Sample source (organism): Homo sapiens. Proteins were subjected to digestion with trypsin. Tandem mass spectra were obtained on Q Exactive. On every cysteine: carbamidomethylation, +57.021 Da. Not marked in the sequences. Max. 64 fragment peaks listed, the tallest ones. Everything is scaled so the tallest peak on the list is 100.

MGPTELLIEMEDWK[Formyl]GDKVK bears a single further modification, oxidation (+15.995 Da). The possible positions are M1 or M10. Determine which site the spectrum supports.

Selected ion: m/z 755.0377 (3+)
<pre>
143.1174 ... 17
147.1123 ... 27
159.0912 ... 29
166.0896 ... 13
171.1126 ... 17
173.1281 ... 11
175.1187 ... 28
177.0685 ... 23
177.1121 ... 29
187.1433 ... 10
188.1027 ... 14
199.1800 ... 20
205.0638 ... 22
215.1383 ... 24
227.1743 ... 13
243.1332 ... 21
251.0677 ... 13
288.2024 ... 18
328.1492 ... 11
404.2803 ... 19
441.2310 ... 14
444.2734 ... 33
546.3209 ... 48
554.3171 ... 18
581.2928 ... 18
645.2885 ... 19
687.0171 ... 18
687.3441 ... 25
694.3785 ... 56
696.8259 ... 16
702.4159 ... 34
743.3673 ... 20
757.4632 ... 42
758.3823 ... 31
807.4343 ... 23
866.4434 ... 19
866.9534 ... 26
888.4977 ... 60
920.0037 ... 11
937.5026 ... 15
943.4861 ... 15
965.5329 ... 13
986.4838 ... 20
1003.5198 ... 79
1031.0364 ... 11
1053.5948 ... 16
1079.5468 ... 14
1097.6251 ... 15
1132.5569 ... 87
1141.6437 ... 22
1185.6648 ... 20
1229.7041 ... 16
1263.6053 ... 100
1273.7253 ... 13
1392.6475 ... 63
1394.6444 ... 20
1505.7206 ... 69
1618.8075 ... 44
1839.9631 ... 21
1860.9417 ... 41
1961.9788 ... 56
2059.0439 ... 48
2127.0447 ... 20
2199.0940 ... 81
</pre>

The site of modification is M1; the peptide is M[Oxidation]GPTELLIEMEDWK[Formyl]GDKVK. Evidence: y10 at 1263.6053, y11 at 1392.6475 and y12 at 1505.7206. Fits M1. Does not fit M10.

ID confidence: probable, 85%
Ions assigned: 147.1123 (y1), 159.0912 (W immonium), 177.0685 (a2), 199.1800 (internal-LL-28), 205.0638 (b2), 215.1383 (internal-EL-28), 227.1743 (internal-LL), 243.1332 (internal-EL), 328.1492 (internal-PTE), 441.2310 (internal-PTEL), 546.3209 (y5), 554.3171 (internal-PTELL), 581.2928 (b6-64), 645.2885 (b6), 687.0171 (y17^3+), 694.3785 (b7-64), 696.8259 (y11^2+), 702.4159 (y6), 758.3823 (b7), 866.4434 (y14^2+), 888.4977 (y7), 986.4838 (y8-17), 1003.5198 (y8), 1132.5569 (y9), 1263.6053 (y10), 1392.6475 (y11), 1505.7206 (y12), 1618.8075 (y13), 1860.9417 (y15), 1961.9788 (y16), 2059.0439 (y17)